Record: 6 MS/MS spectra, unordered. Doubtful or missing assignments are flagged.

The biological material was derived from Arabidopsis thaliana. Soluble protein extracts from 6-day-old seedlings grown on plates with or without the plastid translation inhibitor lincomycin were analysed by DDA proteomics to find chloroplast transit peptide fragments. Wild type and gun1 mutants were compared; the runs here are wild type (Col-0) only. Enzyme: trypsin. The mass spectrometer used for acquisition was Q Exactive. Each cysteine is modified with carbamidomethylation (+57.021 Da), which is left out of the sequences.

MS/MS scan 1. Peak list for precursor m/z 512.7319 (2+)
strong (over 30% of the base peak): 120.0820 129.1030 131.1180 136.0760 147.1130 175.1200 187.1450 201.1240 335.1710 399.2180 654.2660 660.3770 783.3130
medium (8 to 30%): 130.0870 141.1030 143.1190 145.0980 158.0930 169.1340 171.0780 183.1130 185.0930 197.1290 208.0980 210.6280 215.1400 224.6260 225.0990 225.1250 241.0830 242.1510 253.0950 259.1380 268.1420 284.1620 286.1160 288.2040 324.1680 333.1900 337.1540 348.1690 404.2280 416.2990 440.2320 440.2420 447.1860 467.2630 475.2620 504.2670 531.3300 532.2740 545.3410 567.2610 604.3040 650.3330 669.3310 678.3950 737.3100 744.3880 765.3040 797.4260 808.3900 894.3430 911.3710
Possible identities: {"LQEGCS[+27.9949]FR": 0.85}
Modifications: formylation on S6
Formula: C42H65N13O15S
Precursor error: +4.7 ppm
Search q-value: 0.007
Peak annotations:
- 120.0820: imm. F
- 158.0930: y(1)-NH3
- 175.1200: y(1)
- 225.1250: b(2)-NH3
- 242.1510: b(2)
- 447.1860: y(7)-H2O++
- 654.2660: y(5)
- 765.3040: y(6)-H2O
- 783.3130: y(6)
- 894.3430: y(7)-NH3
- 911.3710: y(7)

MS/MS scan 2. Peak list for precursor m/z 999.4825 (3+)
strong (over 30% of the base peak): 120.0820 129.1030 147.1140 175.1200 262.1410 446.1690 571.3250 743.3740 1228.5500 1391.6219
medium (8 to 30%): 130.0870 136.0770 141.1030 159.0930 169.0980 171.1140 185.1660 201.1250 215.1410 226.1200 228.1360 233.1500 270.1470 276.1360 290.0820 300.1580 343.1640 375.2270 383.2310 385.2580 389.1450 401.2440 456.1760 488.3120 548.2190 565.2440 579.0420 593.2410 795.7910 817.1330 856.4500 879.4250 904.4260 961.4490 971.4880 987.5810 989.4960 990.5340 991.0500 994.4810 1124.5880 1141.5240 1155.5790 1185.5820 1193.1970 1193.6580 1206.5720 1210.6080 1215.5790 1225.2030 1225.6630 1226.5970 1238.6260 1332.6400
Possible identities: {"IKDACENWGFFECVNHGISLELLDK picked at isotope +2": 0.90}
Modifications: only the fixed ones
Formula: C133H200N34O41S2
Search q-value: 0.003
Species: Arabidopsis thaliana
Peak annotations:
- 120.0820: imm. F
- 129.1030: y(1)-H2O
- 130.0870: y(1)-NH3
- 147.1140: y(1)
- 159.0930: imm. W
- 262.1410: y(2)
- 375.2270: y(3)
- 488.3120: y(4)
- 987.5810: y(9)
- 989.4960: y(17)++

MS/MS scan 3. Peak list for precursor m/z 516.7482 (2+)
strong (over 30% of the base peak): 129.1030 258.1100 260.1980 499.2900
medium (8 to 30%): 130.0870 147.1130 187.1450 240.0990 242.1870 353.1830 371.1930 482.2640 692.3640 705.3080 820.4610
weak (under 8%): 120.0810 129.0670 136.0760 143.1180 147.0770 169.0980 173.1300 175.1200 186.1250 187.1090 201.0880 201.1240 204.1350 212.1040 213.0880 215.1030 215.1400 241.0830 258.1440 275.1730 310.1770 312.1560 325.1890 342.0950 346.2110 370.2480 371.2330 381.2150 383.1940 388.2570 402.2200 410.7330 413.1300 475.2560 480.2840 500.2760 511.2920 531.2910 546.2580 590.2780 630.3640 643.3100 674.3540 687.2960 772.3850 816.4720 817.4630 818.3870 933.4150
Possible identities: {"VDIS[+27.9949]DEAQK": 0.90}
Modifications: formylation on S4
Formula: C42H69N11O19
Precursor error: +4.6 ppm
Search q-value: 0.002
Peak annotations:
- 129.1030: y(1)-H2O
- 130.0870: y(1)-NH3
- 147.1130: y(1)
- 187.1090: a(2)
- 215.1030: b(2)
- 258.1440: y(2)-NH3
- 275.1730: y(2)
- 310.1770: b(3)-H2O
- 346.2110: y(3)
- 475.2560: y(4)
- 590.2780: y(5)
- 687.2960: b(6)
- 705.3080: y(6)
- 818.3870: y(7)
- 933.4150: y(8)

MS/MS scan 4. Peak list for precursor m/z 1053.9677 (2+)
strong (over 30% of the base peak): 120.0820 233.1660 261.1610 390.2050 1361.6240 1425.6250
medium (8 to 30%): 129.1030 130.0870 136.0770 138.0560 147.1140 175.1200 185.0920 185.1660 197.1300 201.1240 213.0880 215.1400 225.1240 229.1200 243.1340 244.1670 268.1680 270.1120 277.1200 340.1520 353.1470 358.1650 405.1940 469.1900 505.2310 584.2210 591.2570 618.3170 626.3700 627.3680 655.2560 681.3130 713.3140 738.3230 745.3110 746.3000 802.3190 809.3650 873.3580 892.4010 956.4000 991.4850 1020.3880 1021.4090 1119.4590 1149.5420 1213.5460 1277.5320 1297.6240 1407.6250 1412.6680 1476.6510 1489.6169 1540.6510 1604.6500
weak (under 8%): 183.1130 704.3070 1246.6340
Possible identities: {"LFEIDPDGTVM[+15.9949]AFADMM[+31.9898]R": 0.45, "LFEIDPDGTVM[+15.9949]AFADM[+31.9898]MR": 0.45}
Peak annotations (first sequence):
- 120.0820: imm. F
- 175.1200: y(1)
- 183.1130: int(TV-H2O)
- 185.0920: int(DP-CO)
- 201.1240: int(TV)
- 213.0880: int(DP)
- 215.1400: int(EI-CO)
- 225.1240: int(EI-H2O)
- 229.1200: int(ID)
- 233.1660: a(2)
- 243.1340: int(EI)
- 261.1610: b(2)
- 277.1200: int(FE)
- 340.1520: int(EID-H2O)
- 358.1650: int(EID)
- 390.2050: b(3)
- 469.1900: y(3)
- 505.2310: int(FEID)
- 584.2210: y(4)
- 618.3170: b(5)
- 655.2560: y(5)
- 713.3140: y(13)-CH4SO++
- 745.3110: y(13)++
- 802.3190: y(6)
- 873.3580: y(7)
- 956.4000: y(8)-CH4SO
- 1020.3880: y(8)
- 1119.4590: y(9)
- 1213.5460: y(11)-CH4SO
- 1277.5320: y(11)
- 1425.6250: y(13)-CH4SO
- 1489.6169: y(13)
- 1540.6510: y(14)-CH4SO
- 1604.6500: y(14)

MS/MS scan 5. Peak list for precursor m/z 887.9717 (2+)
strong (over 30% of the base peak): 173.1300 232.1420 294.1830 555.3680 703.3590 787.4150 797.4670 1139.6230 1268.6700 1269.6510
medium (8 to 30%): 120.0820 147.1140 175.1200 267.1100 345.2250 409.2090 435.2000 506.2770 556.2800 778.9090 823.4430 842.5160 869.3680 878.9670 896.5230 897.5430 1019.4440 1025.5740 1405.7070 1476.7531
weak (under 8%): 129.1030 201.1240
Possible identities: {"SLPAHENEVNQPIIGR picked at isotope +1": 0.99}
Modifications: none
Formula: C76H124N24O25
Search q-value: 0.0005
Peak annotations:
- 173.1300: a(2)
- 175.1200: y(1)
- 201.1240: b(2)
- 232.1420: y(2)
- 267.1100: int(HE)
- 345.2250: y(3)
- 435.2000: int(PAHE)
- 506.2770: b(5)
- 555.3680: y(5)
- 703.3590: y(12)++
- 778.9090: y(14)-NH3++
- 787.4150: y(14)++
- 797.4670: y(7)
- 878.9670: parent-NH3++
- 896.5230: y(8)
- 1025.5740: y(9)
- 1139.6230: y(10)
- 1268.6700: y(11)
- 1405.7070: y(12)
- 1476.7531: y(13)

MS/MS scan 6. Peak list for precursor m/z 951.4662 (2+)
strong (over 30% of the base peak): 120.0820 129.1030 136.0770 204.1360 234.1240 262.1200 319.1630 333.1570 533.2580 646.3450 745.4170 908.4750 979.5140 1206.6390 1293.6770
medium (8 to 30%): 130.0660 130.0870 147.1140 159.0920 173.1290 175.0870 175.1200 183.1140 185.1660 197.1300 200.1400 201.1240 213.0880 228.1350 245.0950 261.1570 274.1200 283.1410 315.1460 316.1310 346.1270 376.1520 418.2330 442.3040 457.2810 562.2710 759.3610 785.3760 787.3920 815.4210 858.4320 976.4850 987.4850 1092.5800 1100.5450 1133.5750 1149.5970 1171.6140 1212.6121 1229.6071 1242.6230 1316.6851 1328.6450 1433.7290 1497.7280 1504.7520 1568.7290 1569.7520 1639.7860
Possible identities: {"NFAAGM[+15.9949]SGGIAYVLDVDGK picked at isotope +1": 0.99}
Modifications: oxidation on M6
Formula: C83H129N21O28S
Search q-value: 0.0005
Peak annotations:
- 120.0820: imm. F
- 129.1030: y(1)-H2O
- 130.0870: y(1)-NH3
- 136.0770: imm. Y
- 147.1140: y(1)
- 204.1360: y(2)
- 228.1350: int(GGI)
- 234.1240: a(2)
- 245.0950: b(2)-NH3
- 262.1200: b(2)
- 315.1460: b(3)-H2O
- 316.1310: b(3)-NH3
- 319.1630: y(3)
- 333.1570: b(3)
- 418.2330: y(4)
- 533.2580: y(5)
- 646.3450: y(6)
- 745.4170: y(7)
- 908.4750: y(8)
- 979.5140: y(9)
- 1206.6390: y(12)
- 1293.6770: y(13)
- 1433.7290: y(15)-CH4SO
- 1497.7280: y(15)
- 1639.7860: y(17)